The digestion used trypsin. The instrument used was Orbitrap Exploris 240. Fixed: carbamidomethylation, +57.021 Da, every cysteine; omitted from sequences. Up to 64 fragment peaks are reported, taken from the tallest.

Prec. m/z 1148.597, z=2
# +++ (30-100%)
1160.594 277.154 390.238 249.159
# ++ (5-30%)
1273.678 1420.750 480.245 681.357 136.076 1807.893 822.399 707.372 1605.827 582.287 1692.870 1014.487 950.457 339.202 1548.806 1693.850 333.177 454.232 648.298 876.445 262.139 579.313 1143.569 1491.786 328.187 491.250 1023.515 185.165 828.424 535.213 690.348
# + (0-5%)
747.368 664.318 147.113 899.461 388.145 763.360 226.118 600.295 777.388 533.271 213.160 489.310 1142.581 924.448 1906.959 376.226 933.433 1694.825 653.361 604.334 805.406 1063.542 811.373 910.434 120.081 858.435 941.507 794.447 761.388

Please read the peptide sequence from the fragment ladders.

Precursor record: m/z 1148.597 | charge 2+ | neutral mass 2295.179 Da.

y ladder, read from the C-terminal end, beginning with water plus a proton (19.018):
y1 147.113: +128.095 = K
y2 262.139: +115.026 = D
y3 333.177: +71.038 = A
y4 480.245: +147.068 = F
y5 579.313: +99.068 = V
y6 707.372: +128.059 = Q
y7 822.399: +115.027 = D
y8 950.457: +128.058 = Q
y9 1063.542: +113.085 = L/I
y10 1160.594: +97.052 = P
y11 1273.678: +113.084 = L/I
y12 1420.750: +147.072 = F
y13 1491.786: +71.036 = A
y14 1548.806: +57.020 = G
y15 1605.827: +57.021 = G
y16 1692.870: +87.043 = S
y17 1807.893: +115.023 = D
y18 1906.959: +99.066 = V
Spacing between the final y ion and MH+: 389.23 = a gap that this step does not resolve

b series, reading in from the N-terminus, initial value a proton (1.007):
b2 277.154: +276.147 = tentatively L/I + Y, order unknown
b3 390.238: +113.084 = L/I
b4 489.310: +99.072 = V
b5 604.334: +115.024 = D
b? 805.406: +201.072 = tentatively N + S, order unknown
b? 876.445: +71.039 = A
b? 1023.515: +147.070 = F

These steps get as far as [gap 276.147]LVDSGGAFLPLQDQVFADK, leaving the gaps open. Read L as L or I.

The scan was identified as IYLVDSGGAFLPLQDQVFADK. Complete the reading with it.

276.147: IY, 276.147 by calculation
The peptide's calculated mass is 2295.179 Da.

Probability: 0.99
Peak annotations: 120.081 imm. F | 136.076 imm. Y | 147.113 y1 | 185.165 int. LV-CO | 213.160 int. LV | 249.159 a2 | 262.139 y2 | 277.154 b2 | 328.187 int. LVD | 333.177 y3 | 339.202 int. PLQ | 376.226 int. YLV | 390.238 b3 | 454.232 int. PLQD | 480.245 y4 | 489.310 b4 | 491.250 int. YLVD | 579.313 y5 | 582.287 int. PLQDQ | 604.334 b5 | 681.357 int. PLQDQV | 690.348 y6-NH3 | 707.372 y6 | 805.406 b8 | 822.399 y7 | 858.435 b9-H2O | 876.445 b9 | 933.433 y8-NH3 | 950.457 y8 | 1023.515 b10 | 1063.542 y9 | 1142.581 y10-H2O | 1143.569 y10-NH3 | 1160.594 y10 | 1273.678 y11 | 1420.750 y12 | 1491.786 y13 | 1548.806 y14 | 1605.827 y15 | 1692.870 y16 | 1807.893 y17 | 1906.959 y18